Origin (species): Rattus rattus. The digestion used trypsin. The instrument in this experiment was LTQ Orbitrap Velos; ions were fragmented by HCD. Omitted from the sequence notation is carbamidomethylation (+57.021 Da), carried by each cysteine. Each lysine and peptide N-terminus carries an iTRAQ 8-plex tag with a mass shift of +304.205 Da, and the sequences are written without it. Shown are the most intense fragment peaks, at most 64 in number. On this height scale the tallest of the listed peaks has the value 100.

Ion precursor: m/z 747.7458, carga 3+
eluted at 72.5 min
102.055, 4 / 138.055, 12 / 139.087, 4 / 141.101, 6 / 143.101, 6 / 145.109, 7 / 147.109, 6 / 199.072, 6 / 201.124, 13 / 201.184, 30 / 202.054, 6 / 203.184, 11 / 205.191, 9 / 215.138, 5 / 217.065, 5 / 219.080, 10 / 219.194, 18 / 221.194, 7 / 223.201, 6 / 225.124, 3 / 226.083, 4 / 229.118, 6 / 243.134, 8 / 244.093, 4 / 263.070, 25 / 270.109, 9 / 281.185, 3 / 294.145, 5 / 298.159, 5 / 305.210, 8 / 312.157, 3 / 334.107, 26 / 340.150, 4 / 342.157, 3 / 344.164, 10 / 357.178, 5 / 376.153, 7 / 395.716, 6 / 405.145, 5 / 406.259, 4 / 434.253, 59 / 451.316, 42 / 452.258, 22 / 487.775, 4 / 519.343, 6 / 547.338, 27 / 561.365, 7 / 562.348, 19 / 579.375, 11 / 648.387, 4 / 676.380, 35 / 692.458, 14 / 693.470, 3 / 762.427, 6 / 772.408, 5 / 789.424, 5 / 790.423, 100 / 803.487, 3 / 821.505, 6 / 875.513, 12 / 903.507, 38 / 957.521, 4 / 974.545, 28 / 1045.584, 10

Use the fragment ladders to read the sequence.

Precursor m/z 747.7458, charge 3+, neutral mass 2240.216 Da.

y ladder, read from the C-terminal end, beginning with water plus a proton (19.018):
y1 451.316: +432.298 = K(+304.21)
y2 579.375: +128.059 = Q
y3 692.458: +113.083 = L/I
y4 821.505: +129.047 = E
End of the y ladder to MH+: 1419.72 = a stretch of undetermined residues

b series (read from the N-terminus; start 1.007, a proton):
b1 434.253: +433.246 = E with the terminal +304.21
b2 547.338: +113.085 = L/I
b3 676.380: +129.042 = E
b4 790.423: +114.043 = N
b5 903.507: +113.084 = L/I
b6 974.545: +71.038 = A
b7 1045.584: +71.039 = A

Joining the ladders at b 1045.584 and y 821.505: 375.14 = a stretch of undetermined residues

These singly charged ions give only part of the sequence: ELENLAA[gap 375.14]ELQK. L = Leu or Ile.

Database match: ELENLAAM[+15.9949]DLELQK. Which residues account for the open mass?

375.14 = M[+15.9949]DL (calculated 375.146)
The whole peptide comes to 2240.218 Da, against 2240.216 measured.

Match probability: 0.99
Interpreted peaks: [(790.423, "b(4)"), (434.253, "b(1)"), (451.316, "y(1)"), (903.507, "b(5)"), (676.380, "b(3)"), (974.545, "b(6)"), (547.338, "b(2)"), (334.107, "int(AM[+15.9949]D)"), (263.070, "int(M[+15.9949]D)"), (562.348, "y(2)-NH3"), (692.458, "y(3)"), (201.124, "int(DL-CO)"), (875.513, "a(5)"), (579.375, "y(2)"), (1045.584, "b(7)"), (219.080, "int(AM[+15.9949])"), (305.210, "whole tag"), (243.134, "int(LE)"), (561.365, "y(2)-H2O"), (376.153, "int(M[+15.9949]DL)"), (762.427, "a(4)"), (229.118, "int(DL)"), (821.505, "y(4)"), (519.343, "a(2)"), (405.145, "int(AAM[+15.9949]D)"), (357.178, "int(LEN)"), (215.138, "int(LE-CO)"), (772.408, "b(4)-H2O"), (648.387, "a(3)"), (957.521, "b(6)-NH3"), (406.259, "a(1)"), (244.093, "int(EN)"), (102.055, "Imm-E"), (226.083, "int(EN-H2O)"), (803.487, "y(4)-H2O"), (225.124, "int(LE-H2O)"), (693.470, "y(3) iso1")]